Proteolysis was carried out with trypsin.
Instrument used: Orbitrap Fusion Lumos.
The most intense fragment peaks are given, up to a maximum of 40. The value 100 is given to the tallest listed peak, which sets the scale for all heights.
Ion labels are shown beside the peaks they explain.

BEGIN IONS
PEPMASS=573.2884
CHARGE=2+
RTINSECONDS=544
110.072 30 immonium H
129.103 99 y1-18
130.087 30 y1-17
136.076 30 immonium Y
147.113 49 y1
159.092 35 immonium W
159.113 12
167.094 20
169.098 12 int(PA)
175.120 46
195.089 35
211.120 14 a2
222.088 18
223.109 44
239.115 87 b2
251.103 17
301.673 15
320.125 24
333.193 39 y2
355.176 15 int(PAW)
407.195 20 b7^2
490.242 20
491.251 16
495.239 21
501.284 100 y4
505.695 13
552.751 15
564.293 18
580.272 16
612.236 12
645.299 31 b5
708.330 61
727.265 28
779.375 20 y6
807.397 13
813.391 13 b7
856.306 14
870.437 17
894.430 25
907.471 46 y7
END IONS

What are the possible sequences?
THKYDPAWK, 0.90
Probable co-eluting peptide: SYSVGASGSSSR (2+), giving y1 (175.12), b2 (251.10), y6 (580.27), y8 (708.33), y9 (807.40), y10 (894.43)